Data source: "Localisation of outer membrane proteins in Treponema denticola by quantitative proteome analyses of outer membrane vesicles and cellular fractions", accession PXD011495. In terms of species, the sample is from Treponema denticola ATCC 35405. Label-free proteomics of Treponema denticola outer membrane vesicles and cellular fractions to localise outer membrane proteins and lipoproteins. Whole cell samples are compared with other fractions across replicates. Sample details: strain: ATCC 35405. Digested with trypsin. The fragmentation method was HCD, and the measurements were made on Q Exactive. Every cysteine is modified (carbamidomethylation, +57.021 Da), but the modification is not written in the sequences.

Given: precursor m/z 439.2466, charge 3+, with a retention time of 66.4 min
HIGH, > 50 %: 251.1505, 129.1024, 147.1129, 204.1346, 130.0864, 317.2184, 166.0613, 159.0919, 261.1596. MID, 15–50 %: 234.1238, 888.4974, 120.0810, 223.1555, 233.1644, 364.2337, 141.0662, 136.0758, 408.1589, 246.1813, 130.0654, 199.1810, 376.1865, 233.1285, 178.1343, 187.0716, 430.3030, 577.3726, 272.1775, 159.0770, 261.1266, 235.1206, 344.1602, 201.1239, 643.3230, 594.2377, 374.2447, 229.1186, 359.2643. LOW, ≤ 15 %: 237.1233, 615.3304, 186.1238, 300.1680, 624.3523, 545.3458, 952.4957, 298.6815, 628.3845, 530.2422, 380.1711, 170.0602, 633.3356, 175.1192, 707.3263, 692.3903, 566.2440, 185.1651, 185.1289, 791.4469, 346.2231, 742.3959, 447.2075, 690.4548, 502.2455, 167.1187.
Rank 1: LLHPYM[+15.9949]WLVK
Match confidence: 0.95
Elemental formula: C65H98N14O13S
Precursor error: +1.6 ppm
From protein: Oligoendopeptidase F, putative (TDE_2001, Q73L64)
Observed mass: 1314.718 Da
Order not shown by the fragments: L1-H3, P4-Y5
Peaks accounted for: 147.1129 (y1) | 246.1813 (y2) | 359.2643 (y3) | 545.3458 (y4) | 952.4957 (y7) | 364.2337 (b3) | 624.3523 (b5) | 129.1024 (y1-H2O) | 130.0864 (y1-NH3) | 628.3845 (y5-CH4SO) | 791.4469 (y6-CH4SO) | 888.4974 (y7-CH4SO) | 346.2231 (b3-H2O) | 199.1810 (a2) | 408.1589 (int PYM[+15.9949]) | 447.2075 (int M[+15.9949]WL) | 594.2377 (int PYM[+15.9949]W) | 707.3263 (int PYM[+15.9949]WL) | 136.0758 (Imm-Y) | 159.0919 (Imm-W)